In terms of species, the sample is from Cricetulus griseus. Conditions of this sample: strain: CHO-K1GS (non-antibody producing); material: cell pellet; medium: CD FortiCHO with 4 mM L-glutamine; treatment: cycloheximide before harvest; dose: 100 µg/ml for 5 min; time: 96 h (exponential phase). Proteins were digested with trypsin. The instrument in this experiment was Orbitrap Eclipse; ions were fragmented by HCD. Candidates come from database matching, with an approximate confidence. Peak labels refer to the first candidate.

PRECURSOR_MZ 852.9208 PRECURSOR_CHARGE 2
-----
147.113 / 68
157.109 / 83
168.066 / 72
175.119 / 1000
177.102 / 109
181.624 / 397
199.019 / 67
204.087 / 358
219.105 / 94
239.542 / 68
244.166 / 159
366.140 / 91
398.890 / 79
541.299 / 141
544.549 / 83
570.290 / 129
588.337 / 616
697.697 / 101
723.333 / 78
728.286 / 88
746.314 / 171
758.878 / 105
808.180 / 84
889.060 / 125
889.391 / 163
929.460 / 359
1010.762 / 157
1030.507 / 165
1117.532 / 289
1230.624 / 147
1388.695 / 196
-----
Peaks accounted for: {"147.113": "y1 +K", "588.337": "y5", "929.460": "y8 +PED", "1030.507": "y9 +T", "1117.532": "y10 +S", "1230.624": "y11 +L", "1388.695": "y13 +GT", "758.878": "y14^2 +Q", "570.290": "b6-18"}
Suggested sequence: TSQGTLSTPEDPKESK 99%
Mods: none
Chemical formula: C70H117N19O30
Precursor error: +3.3 ppm
Share of listed intensity explained: 35%
Bond coverage: 8 of 15
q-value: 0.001
Taxon: Cricetulus griseus
Observed mass: 1703.827 Da
Residues whose order the peaks leave open: T1-S2, G4-T5, P9-D11, P12-S15